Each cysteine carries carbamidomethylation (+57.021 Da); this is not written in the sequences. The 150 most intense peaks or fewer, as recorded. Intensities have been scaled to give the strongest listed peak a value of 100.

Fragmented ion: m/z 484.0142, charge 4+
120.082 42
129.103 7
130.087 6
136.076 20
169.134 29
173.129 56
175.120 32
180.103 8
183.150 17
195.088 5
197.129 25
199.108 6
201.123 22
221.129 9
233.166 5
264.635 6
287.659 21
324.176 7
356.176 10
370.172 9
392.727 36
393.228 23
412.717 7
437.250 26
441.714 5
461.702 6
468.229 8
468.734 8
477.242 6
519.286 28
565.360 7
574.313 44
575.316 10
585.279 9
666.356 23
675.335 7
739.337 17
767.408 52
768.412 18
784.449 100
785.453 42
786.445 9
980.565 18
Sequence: LM[+15.9949]HHGFITPVPLHYVR
ID confidence: high, 90%
Chemical formula: C91H137N25O20S
Theoretical neutral mass: 1932.0192 Da
Error: +4.4 ppm
Explained intensity: 60%
Bond coverage: 6 of 15
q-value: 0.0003
What each peak is:
y1	175.120
y3	437.250
y4	574.313
y4 2+	287.659
y6	784.449
y6 2+	392.727
y8	980.565
b6	739.337
b6 2+	370.172
b8 2+	477.242
b2-CH4SO	197.129
b6-CH4SO	675.335
b8-H2O 2+	468.229
HG internal	195.088
TP internal	199.108
immonium F	120.082
immonium Y	136.076
y6 2+ iso1	393.228
b8-H2O 2+ iso1	468.734
y4 iso1	575.316
y6 iso1	785.453

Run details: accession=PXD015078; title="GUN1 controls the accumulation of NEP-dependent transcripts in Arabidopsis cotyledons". Sample origin: Arabidopsis thaliana. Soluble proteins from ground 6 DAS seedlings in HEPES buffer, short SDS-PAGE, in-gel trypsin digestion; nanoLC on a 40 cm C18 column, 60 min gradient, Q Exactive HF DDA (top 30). The sample: strain: Col-0; genotype: wild type; material: seedlings (cotyledons); treatment: none (no lincomycin); time: 6 days after sowing; extract: soluble protein fraction. Enzyme used for proteolysis: trypsin.